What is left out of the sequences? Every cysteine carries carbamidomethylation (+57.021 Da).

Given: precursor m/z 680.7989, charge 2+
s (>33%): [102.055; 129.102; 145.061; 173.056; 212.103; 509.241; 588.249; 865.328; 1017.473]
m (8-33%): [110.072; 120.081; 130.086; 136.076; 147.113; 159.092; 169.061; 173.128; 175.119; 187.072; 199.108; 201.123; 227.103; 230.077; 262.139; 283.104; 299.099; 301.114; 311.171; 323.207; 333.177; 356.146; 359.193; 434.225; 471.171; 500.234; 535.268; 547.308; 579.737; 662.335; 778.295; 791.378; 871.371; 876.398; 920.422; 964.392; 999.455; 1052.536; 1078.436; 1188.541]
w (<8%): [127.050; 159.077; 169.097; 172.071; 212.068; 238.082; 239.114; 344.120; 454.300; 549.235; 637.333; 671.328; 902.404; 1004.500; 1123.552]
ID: (+43.01)-EGNPEEDLTADK
Conf.: 0.99
Alternative assignments: none found
PTMs: carbamylation on the N-terminus | Precursor mass error: +3.1 ppm | From protein: Macrophage-capping protein (CAPG, P40121) | Position in protein: 232-243 | Measured neutral mass: 1359.583 Da
Matched peaks:
- 102.06: imm E
- 129.10: y1-H2O
- 130.09: y1-NH3
- 145.06: a1
- 147.11: y1
- 159.08: internal AD-CO
- 172.07: internal GN
- 173.06: b1
- 187.07: internal AD
- 199.11: internal PE-CO
- 212.07: b2-H2O
- 212.10: internal NP
- 227.10: internal PE
- 230.08: b2
- 262.14: y2
- 333.18: y3
- 344.12: b3
- 356.15: internal PEE
- 434.23: y4
- 471.17: internal PEED
- 500.23: y9-H2O^2
- 509.24: y9^2
- 547.31: y5
- 662.34: y6
- 791.38: y7
- 902.40: y8-H2O
- 920.42: y8
- 999.46: y9-H2O
- 1017.47: y9
- 1188.54: y11

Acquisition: Species sampled: Homo sapiens. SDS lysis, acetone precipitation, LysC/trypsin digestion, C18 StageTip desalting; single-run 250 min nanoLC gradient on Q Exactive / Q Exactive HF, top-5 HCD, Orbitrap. Sample conditions: material: cell line; strain: SNU119. For digestion, trypsin was used. The method of fragmentation was HCD.